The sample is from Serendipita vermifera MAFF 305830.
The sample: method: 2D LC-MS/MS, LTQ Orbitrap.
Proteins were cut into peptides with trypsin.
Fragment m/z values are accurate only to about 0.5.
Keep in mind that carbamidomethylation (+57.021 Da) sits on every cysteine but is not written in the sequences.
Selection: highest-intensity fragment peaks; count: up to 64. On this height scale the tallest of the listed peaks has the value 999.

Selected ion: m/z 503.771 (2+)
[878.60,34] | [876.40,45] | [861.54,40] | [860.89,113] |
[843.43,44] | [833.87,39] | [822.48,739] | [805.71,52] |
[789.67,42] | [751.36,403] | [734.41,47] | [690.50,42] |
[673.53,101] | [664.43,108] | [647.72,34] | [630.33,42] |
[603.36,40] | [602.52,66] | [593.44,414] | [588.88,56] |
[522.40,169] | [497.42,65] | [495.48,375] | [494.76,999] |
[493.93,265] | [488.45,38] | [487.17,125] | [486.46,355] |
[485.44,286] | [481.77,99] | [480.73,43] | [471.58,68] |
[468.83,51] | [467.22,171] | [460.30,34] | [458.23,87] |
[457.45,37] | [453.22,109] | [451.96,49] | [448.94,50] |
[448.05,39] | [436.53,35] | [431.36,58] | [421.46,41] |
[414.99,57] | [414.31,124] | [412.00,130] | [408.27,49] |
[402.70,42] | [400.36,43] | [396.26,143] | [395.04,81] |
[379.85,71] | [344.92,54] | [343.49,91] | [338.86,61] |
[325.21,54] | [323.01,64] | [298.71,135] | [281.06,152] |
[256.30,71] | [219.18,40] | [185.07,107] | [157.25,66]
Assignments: 408.27 [y3 +FNK] | 522.40 [y4 +N] | 593.44 [y5 +A] | 664.43 [y6 +A] | 751.36 [y7 +S] | 822.48 [y8 +A] | 412.00 [y8(2+)] | 185.07 [b2 +AL] | 256.30 [b3 +A] | 343.49 [b4 +S] | 414.31 [b5 +A] | 485.44 [b6 +A] | 734.41 [y7-NH3] | 325.21 [b4-H2O] | 396.26 [b5-H2O] | 467.22 [b6-H2O] | 843.43 [b9-NH3] | 157.25 [a2] | 494.76 [precursor-H2O(2+)]
Match: ALASAANFNK
Match probability: 0.99
Alternatives: -
Mods: none | Monoisotopic mass: 1005.5243 Da | Backbone bonds with an ion: 6 of 9 | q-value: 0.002 | Protein match: Uncharacterized protein (M408DRAFT_5231, A0A0C3BNP8) | Cleavage: one end was not made by the enzyme | Order not shown by the fragments: A1-L2, F8-K10